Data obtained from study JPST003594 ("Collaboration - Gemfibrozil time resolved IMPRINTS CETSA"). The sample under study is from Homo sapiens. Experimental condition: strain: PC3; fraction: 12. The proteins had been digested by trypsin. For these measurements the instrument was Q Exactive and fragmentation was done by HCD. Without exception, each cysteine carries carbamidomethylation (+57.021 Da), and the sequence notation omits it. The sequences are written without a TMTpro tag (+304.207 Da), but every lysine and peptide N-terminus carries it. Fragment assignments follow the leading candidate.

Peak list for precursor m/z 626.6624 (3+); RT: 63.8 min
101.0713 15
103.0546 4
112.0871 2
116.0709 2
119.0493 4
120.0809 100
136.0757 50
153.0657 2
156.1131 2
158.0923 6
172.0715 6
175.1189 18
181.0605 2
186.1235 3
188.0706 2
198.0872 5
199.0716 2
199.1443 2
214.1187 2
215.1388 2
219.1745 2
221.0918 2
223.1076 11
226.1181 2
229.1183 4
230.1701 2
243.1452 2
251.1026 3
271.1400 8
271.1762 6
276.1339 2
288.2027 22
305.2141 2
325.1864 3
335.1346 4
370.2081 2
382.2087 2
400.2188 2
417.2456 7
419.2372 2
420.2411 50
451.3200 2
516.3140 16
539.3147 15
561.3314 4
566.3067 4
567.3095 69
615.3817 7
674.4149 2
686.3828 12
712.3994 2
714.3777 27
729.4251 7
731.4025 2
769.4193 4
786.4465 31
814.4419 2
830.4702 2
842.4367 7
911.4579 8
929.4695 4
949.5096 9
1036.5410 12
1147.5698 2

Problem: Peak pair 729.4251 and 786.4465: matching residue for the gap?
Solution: The difference is 57.0214, which corresponds to glycine (G), residue mass 57.0215.

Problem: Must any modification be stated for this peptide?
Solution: Nope.

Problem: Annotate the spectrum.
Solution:
mz,ion
175.1189,y1
288.2027,y2
417.2456,y3
516.3140,y4
615.3817,y5
729.4251,y6
786.4465,y7
949.5096,y8
1036.5410,y9
420.2411,b1
567.3095,b2
714.3777,b3
842.4367,b4
929.4695,b5
158.0923,y1-NH3
271.1762,y2-NH3
400.2188,y3-NH3
712.3994,y6-NH3
769.4193,y7-NH3
1147.5698,y10-NH3
911.4579,b5-H2O
539.3147,a2
686.3828,a3
814.4419,a4
172.0715,int GN
186.1235,int NV-CO
199.1443,int VV
214.1187,int NV
221.0918,int YG
223.1076,int SY-CO
229.1183,int VE
251.1026,int SY
271.1400,int GNV
276.1339,int FQ
335.1346,int YGN
370.2081,int GNVV
101.0713,immonium Q
112.0871,immonium R-NH3
120.0809,immonium F
136.0757,immonium Y
305.2141,tag ion

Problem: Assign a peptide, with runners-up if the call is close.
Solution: DFFQSYGNVVELR
Confidence in the match: firm
Close rivals: none

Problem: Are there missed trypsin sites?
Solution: There are none.

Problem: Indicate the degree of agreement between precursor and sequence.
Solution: Referenced to the computed m/z of 626.6621, the error is +0.5 ppm.

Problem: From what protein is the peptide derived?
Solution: Ras GTPase-activating protein-binding protein 1 (G3BP1, Q13283), residues 358 to 370.

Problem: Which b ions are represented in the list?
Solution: b1, b2, b3, b4 and b5.